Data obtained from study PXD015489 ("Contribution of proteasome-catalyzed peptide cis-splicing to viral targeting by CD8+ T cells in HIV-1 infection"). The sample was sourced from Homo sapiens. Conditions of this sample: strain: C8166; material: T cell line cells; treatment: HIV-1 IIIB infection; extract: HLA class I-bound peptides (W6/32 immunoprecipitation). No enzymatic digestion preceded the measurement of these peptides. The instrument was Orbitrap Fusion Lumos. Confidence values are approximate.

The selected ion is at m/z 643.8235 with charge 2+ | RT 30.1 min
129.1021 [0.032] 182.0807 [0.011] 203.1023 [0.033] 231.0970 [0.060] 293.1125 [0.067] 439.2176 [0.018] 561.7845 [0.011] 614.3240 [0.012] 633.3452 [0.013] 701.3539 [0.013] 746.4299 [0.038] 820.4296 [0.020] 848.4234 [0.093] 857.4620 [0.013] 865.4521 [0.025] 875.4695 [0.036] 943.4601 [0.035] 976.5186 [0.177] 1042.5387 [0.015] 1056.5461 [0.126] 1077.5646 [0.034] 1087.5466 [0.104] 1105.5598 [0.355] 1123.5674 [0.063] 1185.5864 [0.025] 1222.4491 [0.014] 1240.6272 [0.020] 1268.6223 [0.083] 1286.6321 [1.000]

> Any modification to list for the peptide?
No.

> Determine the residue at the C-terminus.
Tyrosine, i.e. Y.

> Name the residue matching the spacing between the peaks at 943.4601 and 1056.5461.
The gap amounts to 113.0860; the matching residue is leucine or isoleucine (L/I) at residue mass 113.0841.

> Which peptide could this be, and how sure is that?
{"TEINRSFKEY": 0.99}

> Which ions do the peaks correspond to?
y1 +Y at 182.0807, y3 +KE at 439.2176, y7 at 943.4601, y8 +I at 1056.5461, y9 +E at 1185.5864, b2 +TE at 231.0970, b5 +INR at 614.3240, b6 +S at 701.3539, b7 +F at 848.4234, b8 +K at 976.5186, b9 +E at 1105.5598, y2-18 at 293.1125, b9-18 at 1087.5466, a2 at 203.1023, a7 at 820.4296, a9 at 1077.5646, precursor at 1286.6321

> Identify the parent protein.
Rho family-interacting cell polarization regulator 2 (RIPOR2, Q9Y4F9), residues 177 to 186.

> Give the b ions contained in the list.
b2, b5, b6, b7, b8 and b9.

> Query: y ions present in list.
y1, y3, y7, y8 and y9.